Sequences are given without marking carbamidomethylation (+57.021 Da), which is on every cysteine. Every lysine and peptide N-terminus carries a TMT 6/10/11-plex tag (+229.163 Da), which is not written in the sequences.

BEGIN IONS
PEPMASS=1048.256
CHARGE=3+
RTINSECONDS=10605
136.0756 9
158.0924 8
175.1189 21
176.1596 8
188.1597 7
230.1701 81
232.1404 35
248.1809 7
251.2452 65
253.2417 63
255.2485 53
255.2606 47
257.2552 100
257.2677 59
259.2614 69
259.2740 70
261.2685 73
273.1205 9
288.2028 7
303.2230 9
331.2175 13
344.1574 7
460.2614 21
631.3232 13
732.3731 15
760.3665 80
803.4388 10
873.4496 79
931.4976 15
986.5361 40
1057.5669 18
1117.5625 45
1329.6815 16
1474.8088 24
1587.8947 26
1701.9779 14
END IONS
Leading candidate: TENGELIATGNLLLKGEQMVVIEGR
Confidence in the match: almost certain
Molecular formula: C131[13C]8H238N34[15N]2O43S
Calculated monoisotopic mass: 3141.7473 Da
Matched intensity: 47%
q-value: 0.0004
Order not shown by the fragments: N3-G4, T9-N11, G16-E17, M19-E23
Fragment matches: {"230.1701": "cleaved tag", "760.3665": "b5", "873.4496": "b6", "1117.5625": "y10", "986.5361": "b7", "232.1404": "y2", "1587.8947": "y12", "1474.8088": "y11", "460.2614": "b2", "175.1189": "y1", "1057.5669": "b8", "1329.6815": "b11", "732.3731": "a5", "931.4976": "y8", "331.2175": "b1", "631.3232": "b4", "803.4388": "y7", "303.2230": "a1", "273.1205": "internal TGN", "158.0924": "y1-NH3", "344.1574": "y3-NH3"}

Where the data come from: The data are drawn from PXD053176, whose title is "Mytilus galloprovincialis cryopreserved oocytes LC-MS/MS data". The sample derives from Mytilus galloprovincialis. The study tests how two cryoprotectants, dimethyl sulfoxide and ethylene glycol, affect Mediterranean mussel oocytes, either alone with flash freezing or followed by monitored slow freezing, against seawater controls. Oocytes from four females were split into five treatments. The 20 samples were TMT-labelled and pooled, so each run holds a mix of conditions. The sample: material: oocytes; multiplexed conditions: seawater control, DMSO 1.5 M, ethylene glycol 1.5 M, each cryoprotectant with flash freezing or monitored slow freezing; fraction: 8. Proteins were digested with trypsin. The spectra were recorded on LTQ Orbitrap Elite.